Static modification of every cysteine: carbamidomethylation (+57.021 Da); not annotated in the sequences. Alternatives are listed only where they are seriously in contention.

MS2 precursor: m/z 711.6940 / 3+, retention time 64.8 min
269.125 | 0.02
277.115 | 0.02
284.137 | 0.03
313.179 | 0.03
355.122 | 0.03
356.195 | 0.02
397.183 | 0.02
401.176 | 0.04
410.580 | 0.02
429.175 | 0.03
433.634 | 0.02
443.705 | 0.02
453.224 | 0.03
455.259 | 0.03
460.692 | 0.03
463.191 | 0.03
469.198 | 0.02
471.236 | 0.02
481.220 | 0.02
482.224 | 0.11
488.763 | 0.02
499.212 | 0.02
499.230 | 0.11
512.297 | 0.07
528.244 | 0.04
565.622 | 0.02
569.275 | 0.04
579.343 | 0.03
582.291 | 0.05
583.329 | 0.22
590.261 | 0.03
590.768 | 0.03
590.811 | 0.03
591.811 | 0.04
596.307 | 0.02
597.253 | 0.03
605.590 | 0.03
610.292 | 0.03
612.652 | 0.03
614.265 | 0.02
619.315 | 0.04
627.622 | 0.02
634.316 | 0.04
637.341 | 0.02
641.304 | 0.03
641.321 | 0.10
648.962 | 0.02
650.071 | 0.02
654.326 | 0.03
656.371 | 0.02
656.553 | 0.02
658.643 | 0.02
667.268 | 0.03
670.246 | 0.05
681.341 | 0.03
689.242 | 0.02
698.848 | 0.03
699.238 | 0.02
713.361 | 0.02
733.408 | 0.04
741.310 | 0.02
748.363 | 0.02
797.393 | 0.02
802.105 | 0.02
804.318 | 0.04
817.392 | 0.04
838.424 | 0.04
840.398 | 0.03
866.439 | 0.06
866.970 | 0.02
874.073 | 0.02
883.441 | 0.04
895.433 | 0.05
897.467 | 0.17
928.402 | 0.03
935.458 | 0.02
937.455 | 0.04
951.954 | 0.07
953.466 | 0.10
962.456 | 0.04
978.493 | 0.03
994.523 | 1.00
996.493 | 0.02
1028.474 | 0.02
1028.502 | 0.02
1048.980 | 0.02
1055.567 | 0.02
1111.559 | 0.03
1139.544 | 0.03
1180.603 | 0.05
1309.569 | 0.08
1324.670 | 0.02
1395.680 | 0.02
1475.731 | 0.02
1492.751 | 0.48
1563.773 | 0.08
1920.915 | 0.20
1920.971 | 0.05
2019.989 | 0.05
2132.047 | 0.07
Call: IVGGQDAPAGSWPWQASLHR
Reliability: very strong
Mods: none
Chemical formula: C96H141N29O27
Theoretical neutral mass: 2132.0552 Da
Cleavages seen: 14 of 19
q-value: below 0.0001
Observed mass: 2132.060 Da
Annotated peaks: 284.137 -> int(WP) | 356.195 -> y6²⁺ | 455.259 -> b5 | 488.763 -> y8-H2O²⁺ | 499.230 -> int(PAGSW) | 512.297 -> y4 | 582.291 -> y9-NH3²⁺ | 583.329 -> y5 | 590.811 -> y9²⁺ | 634.316 -> y10²⁺ | 641.321 -> b7 | 654.326 -> y11-NH3²⁺ | 866.439 -> b10 | 895.433 -> y16-NH3²⁺ | 897.467 -> y7 | 935.458 -> b11-H2O | 951.954 -> y18-H2O²⁺ | 953.466 -> b11 | 994.523 -> y8 | 1139.544 -> b12 | 1180.603 -> y9 | 1324.670 -> y11 | 1395.680 -> y12 | 1475.731 -> y13-NH3 | 1492.751 -> y13 | 1563.773 -> y14 | 1920.915 -> y18 | 2019.989 -> y19

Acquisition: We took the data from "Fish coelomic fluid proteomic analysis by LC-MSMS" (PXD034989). The digestion used trypsin. Instrument of acquisition: timsTOF Pro.